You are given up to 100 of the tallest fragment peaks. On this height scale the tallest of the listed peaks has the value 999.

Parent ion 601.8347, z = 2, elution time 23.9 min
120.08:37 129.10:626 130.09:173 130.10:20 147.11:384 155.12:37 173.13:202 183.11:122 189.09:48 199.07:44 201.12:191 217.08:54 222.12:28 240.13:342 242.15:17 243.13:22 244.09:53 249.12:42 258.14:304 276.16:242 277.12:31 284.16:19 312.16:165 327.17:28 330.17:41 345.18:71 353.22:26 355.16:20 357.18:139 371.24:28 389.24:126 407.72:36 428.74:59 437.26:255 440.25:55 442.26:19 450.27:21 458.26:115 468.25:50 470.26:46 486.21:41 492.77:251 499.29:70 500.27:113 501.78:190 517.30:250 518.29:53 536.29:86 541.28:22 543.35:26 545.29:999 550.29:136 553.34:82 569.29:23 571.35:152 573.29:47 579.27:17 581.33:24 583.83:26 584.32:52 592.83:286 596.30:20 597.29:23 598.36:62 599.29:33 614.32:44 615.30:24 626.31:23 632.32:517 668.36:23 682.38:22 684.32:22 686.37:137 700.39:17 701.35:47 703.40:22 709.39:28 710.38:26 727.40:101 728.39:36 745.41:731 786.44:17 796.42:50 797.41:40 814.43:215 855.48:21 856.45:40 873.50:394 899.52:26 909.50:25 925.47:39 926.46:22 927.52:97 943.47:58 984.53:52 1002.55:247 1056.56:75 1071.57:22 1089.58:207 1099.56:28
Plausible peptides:
- LSEKIDQLEK (prob. 0.99)
Modifications: none | Molecular formula: C52H91N13O19 | Mass error: -0.5 ppm | Share of listed intensity explained: 84% | Residues whose order the peaks leave open: none
Peak annotations: y(1)-H2O (129.10) | y(1)-NH3 (130.09) | y(1)-H2O isotope (130.10) | y(1) (147.11) | a(2) (173.13) | b(2)-H2O (183.11) | int(SE-CO) (189.09) | int(SE-H2O) (199.07) | b(2) (201.12) | int(SE) (217.08) | int(QL) (242.15) | int(LE) (243.13) | int(DQ) (244.09) | y(2)-H2O (258.14) | y(2) (276.16) | b(3)-H2O (312.16) | int(SEK-H2O) (327.17) | b(3) (330.17) | int(SEK) (345.18) | int(IDQ) (357.18) | y(3) (389.24) | b(7)^2 (407.72) | y(7)-NH3^2 (428.74) | y(7)^2 (437.26) | b(4)-H2O (440.25) | b(4) (458.26) | int(IDQL) (470.26) | y(8)-H2O^2 (492.77) | y(4)-H2O (499.29) | y(4)-NH3 (500.27) | y(8)^2 (501.78) | y(4) (517.30) | y(9)-H2O^2 (536.29) | a(5) (543.35) | y(9)^2 (545.29) | b(5)-H2O (553.34) | b(5) (571.35) | p-H2O^2 (592.83) | y(5)-H2O (614.32) | y(5)-NH3 (615.30) | y(5) (632.32) | b(6)-H2O (668.36) | b(6) (686.37) | y(6)-H2O (727.40) | y(6) (745.41) | a(7) (786.44) | b(7)-H2O (796.42) | b(7) (814.43) | y(7) (873.50) | a(8) (899.52) | b(8)-H2O (909.50) | b(8) (927.52) | y(8)-H2O (984.53) | y(8) (1002.55) | b(9) (1056.56) | y(9)-H2O (1071.57) | y(9) (1089.58)

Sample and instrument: Sample details: run type: standard. Fragmentation used: HCD. The peptides are synthetic standards.